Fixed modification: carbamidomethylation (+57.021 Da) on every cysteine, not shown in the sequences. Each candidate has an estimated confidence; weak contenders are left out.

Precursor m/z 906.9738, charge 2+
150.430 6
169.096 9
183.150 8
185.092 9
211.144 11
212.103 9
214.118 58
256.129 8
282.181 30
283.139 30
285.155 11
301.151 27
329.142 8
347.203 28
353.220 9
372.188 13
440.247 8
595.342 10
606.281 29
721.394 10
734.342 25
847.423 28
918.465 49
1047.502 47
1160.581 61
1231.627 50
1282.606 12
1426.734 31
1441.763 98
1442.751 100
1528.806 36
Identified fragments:
m/z 347.203: y3 +ATR
m/z 606.281: y6 +SGD
m/z 734.342: y7 +Q
m/z 847.423: y8 +L
m/z 918.465: y9 +A
m/z 1047.502: y10 +E
m/z 1160.581: y11 +L
m/z 1231.627: y12 +A
m/z 1441.763: y14 +PL
m/z 721.394: y14++
m/z 1528.806: y15 +S
m/z 214.118: b3 +AAA
m/z 285.155: b4 +A
m/z 372.188: b5 +S
m/z 183.150: internal PL-CO
m/z 185.092: internal SP
m/z 211.144: internal PL
m/z 256.129: internal ASP
m/z 282.181: internal PLA
m/z 301.151: internal AAAS
m/z 595.342: internal PLALEA
Suggested sequence: AAAASPLALEALQSGDATR
Confidence in the match: very strong
Modified residues: none
Molecular formula: C76H129N23O28
Matched intensity: 74%
Backbone bonds with an ion: 11 of 18
Precursor neutral mass: 1811.933 Da

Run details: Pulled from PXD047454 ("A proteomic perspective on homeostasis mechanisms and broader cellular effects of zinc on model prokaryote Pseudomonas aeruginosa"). This one is from Pseudomonas aeruginosa PAO1. Proteomic study of how zinc availability affects Pseudomonas aeruginosa, comparing cultures grown in M9 minimal medium with or without 14.2 µM added Zn2+. Strain MPAO1 and a cntM knockout unable to make the zinc-complexing metabolite pseudopaline were used, with biological triplicates analysed by both DDA and DIA. Peptides were generated by digestion with trypsin. Spectra were acquired on Q Exactive.